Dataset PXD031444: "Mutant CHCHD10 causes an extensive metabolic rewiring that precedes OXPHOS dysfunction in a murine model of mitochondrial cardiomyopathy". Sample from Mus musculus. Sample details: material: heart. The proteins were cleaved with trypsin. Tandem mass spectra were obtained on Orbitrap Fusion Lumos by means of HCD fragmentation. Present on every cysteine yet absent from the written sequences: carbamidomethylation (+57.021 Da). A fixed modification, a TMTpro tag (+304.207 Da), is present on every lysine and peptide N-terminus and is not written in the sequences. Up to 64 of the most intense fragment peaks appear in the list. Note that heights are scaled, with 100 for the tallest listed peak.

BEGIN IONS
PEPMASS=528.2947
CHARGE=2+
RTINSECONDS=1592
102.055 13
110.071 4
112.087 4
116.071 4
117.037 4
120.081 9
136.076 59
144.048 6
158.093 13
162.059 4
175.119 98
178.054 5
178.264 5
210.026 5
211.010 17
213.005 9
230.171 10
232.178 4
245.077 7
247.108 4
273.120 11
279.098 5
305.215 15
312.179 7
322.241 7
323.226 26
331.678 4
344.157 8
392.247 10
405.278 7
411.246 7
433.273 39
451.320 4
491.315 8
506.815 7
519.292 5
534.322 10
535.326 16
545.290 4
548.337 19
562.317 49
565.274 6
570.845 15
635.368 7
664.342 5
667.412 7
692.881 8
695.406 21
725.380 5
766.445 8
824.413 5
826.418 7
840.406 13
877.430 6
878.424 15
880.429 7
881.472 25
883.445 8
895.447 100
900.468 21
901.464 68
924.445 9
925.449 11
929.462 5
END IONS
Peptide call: SVGFADR (prob. 0.99)
Elemental formula: C40[13C]7H75N11[15N]2O14
Calculated monoisotopic mass: 1054.5732 Da
Precursor mass error: +1.6 ppm
Explained intensity: 29%
Backbone bonds with an ion: 6 of 6
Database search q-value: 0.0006
Measured neutral mass: 1054.575 Da
Order taken from the database: none
Ions assigned:
- 175.119: y1
- 565.274: y5
- 664.342: y6
- 392.247: b1
- 491.315: b2
- 548.337: b3
- 695.406: b4
- 766.445: b5
- 881.472: b6
- 158.093: y1-17
- 273.120: y2-17
- 344.157: y3-17
- 667.412: a4
- 519.292: precursor-18^2+
- 112.087: imm R-17
- 120.081: imm F
- 305.215: intact tag